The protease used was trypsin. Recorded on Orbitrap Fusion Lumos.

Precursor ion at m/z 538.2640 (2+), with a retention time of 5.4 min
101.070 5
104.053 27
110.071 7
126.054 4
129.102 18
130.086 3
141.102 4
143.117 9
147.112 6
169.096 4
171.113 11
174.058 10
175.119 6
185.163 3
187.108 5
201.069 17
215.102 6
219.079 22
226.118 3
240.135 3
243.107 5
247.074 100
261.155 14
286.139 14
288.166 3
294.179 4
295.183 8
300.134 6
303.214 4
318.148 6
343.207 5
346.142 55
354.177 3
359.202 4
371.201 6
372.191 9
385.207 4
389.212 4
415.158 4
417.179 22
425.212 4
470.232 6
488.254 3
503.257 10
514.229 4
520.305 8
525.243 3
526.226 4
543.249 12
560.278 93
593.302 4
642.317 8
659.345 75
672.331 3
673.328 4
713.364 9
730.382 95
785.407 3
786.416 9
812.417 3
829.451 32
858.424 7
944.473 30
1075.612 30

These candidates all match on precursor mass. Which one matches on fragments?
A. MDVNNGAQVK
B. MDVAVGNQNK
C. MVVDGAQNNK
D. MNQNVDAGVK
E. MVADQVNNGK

Final answer: B, MDVAVGNQNK. Matched b and y ions stand at 6 for A, 12 for B, 4 for C, 2 for D and 4 for E.

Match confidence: 0.99
Interpreted peaks:
247.074 b2+
730.382 y7+
560.278 y5+
659.345 y6+
346.142 b3+
829.451 y8+
944.473 y9+
104.053 imm(M)
417.179 b4+
219.079 a2+
129.102 y1-H2O+
286.139 int DVA
261.155 y2+
543.249 y5-NH3+
171.113 int VA
503.257 y4+
143.117 int VA-CO
372.191 y3-NH3+
642.317 y6-NH3+
147.112 y1+
215.102 int DV
318.148 a3+
371.201 y3-H2O+
243.107 int NQ
187.108 int DV-CO
101.070 imm(Q)
389.212 y3+
385.207 int DVAV
812.417 y8-NH3+
130.086 y1-NH3+